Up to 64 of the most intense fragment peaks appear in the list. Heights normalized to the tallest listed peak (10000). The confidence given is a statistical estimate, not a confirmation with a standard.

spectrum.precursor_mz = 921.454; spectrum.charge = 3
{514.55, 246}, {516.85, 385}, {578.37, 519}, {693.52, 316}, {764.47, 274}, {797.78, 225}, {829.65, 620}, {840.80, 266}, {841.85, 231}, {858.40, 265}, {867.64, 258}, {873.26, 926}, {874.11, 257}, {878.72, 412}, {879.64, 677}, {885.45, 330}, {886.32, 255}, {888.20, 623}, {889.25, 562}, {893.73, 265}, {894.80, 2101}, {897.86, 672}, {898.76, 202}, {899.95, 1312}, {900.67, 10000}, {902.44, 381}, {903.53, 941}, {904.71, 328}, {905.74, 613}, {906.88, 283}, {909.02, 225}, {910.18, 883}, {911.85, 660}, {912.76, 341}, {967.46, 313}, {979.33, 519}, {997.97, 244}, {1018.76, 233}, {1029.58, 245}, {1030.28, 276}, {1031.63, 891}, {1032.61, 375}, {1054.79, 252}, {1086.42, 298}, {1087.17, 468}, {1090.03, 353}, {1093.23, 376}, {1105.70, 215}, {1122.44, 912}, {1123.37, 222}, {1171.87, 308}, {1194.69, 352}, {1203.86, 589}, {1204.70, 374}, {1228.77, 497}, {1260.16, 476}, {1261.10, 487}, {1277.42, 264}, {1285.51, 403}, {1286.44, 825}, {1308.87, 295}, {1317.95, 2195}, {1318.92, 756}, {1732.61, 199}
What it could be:
1) KDLYANTVLSGGTTM[Oxidation]YPGIADRM[Oxidation]QK	toss-up
2) KDLYANTVLSGGTTM[Oxidation]YPGLADRM[Oxidation]QK	toss-up
Measured neutral mass: 2761.340 Da
Peak annotations for the first candidate: y24^2 (1317.95) | y21^2 (1122.44) | y9 (1031.63) | y15^2 (829.65) | b8 (905.74) | y22^2 (1203.86) | y4 (578.37) | y18^2 (979.33) | y23^2 (1260.16) | b21^2 (1093.23) | y9+i (1032.61) | y10 (1194.69) | y5 (693.52) | b8+i (906.88) | y6 (764.47) | y19^2 (1029.58) | b9 (1018.76) | b10 (1105.70)

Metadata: Derived from Mus musculus. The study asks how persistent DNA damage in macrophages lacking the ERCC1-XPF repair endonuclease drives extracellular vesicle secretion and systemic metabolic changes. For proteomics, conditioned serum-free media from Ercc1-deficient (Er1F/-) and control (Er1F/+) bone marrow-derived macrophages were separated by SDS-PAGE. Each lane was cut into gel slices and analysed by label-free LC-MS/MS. Conditions of this sample: run type: fraction series; material: bone marrow-derived macrophage conditioned medium; medium: serum-free medium; time: 24 hours culture; extract: SDS-PAGE gel slices, in-gel trypsin digest. Proteins were cut into peptides with trypsin. Instrument used: LTQ Orbitrap. The fragment scans are low resolution (about ±0.5 m/z).